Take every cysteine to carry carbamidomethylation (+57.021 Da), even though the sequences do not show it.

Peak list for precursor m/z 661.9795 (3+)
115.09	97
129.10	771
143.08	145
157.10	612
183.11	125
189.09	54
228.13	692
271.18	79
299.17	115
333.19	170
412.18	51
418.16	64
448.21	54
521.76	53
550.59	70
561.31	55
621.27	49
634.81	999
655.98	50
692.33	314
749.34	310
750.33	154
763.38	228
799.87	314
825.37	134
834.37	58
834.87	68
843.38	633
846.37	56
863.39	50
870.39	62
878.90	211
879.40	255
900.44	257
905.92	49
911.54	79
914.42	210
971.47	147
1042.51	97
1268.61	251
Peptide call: GVAASTNDPEAAHAMLDSAR (0.99)
Mods: none | Elemental formula: C80H130N26O31S | Precursor mass error: +2.6 ppm | Backbone bonds with an ion: 12 of 19 | From protein: Talin-2 (Tln2, Q71LX4) | Position in protein: 1140-1159 | Taxon: Mus musculus | Measured neutral mass: 1982.917 Da | Residues the ladder does not order: G1-V2, N7-D8, P9-E10, A14-L16, S18-R20
Peak assignments: 115.09 = int AA-CO, 129.10 = a2, 143.08 = int AA, 157.10 = b2, 189.09 = int ST, 228.13 = b3, 271.18 = a4, 299.17 = b4, 333.19 = y3, 418.16 = int STND, 448.21 = y4, 521.76 = y10++, 634.81 = y12++, 655.98 = precursor-H2O+++, 749.34 = y14++, 763.38 = y7, 799.87 = y15++, 834.37 = y16-H2O++, 834.87 = y16-NH3++, 843.38 = y16++, 870.39 = y17-NH3++, 878.90 = y17++, 879.40 = y17++ iso1, 900.44 = y8, 914.42 = y18++, 971.47 = y9, 1042.51 = y10, 1268.61 = y12

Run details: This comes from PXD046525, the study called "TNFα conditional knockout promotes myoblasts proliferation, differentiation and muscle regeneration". Sample from Mus musculus. The sample: material: primary myoblasts; genotype: floxed control (Tnf flox); time: 2 days differentiation; extract: nuclear protein fraction. Enzyme used for proteolysis: trypsin. Acquisition: HCD on Orbitrap Exploris 480.